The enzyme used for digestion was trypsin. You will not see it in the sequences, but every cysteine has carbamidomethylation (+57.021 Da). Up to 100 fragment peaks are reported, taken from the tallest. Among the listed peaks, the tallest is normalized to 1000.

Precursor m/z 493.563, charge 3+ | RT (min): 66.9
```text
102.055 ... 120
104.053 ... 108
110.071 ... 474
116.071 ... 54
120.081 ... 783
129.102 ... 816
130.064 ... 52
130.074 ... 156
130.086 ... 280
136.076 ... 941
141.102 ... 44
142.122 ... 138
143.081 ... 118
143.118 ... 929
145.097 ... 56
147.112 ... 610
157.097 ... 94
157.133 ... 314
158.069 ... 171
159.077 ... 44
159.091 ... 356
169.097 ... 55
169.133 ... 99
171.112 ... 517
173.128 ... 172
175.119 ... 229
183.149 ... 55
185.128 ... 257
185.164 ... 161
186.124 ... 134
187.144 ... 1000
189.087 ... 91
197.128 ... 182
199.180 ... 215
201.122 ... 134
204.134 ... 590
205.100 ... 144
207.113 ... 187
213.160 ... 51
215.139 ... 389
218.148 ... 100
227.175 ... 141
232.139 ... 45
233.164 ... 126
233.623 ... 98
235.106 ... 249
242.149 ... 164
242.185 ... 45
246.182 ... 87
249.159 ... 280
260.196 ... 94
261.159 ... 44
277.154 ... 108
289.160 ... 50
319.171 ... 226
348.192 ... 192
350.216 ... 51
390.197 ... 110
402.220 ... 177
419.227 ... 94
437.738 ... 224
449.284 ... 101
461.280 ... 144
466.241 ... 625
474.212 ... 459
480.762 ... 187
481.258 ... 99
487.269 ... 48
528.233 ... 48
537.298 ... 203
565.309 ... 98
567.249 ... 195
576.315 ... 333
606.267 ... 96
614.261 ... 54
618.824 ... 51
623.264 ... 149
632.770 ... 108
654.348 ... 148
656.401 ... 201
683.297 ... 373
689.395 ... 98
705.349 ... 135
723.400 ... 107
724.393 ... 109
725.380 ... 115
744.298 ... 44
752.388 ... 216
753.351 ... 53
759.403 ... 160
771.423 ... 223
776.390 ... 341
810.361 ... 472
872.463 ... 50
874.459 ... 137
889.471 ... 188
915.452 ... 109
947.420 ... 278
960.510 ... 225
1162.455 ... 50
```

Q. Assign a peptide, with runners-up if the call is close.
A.
1. ITMWHGFSEADGK [99%]

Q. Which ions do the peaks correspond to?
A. {"imm E": 102.06, "imm M": 104.05, "imm H": 110.07, "imm F": 120.08, "y1-H2O": 129.10, "y1-NH3": 130.09, "y1": 147.11, "imm W": 159.09, "y2-H2O": 186.12, "a2": 187.14, "b2-H2O": 197.13, "y2": 204.13, "b2": 215.14, "y4": 390.20, "y9++": 474.21, "internal WHGF": 528.23, "y10++": 567.25, "y6": 606.27, "y11++": 632.77, "y12++": 683.30, "y8": 810.36, "y9": 947.42}
Likely co-fragmented peptide: GLAYIAIAEDGTRK (3+), giving b2 171.11, b3 242.15, y4 461.28, y6 705.35, y7 776.39, y8 889.47, y9 960.51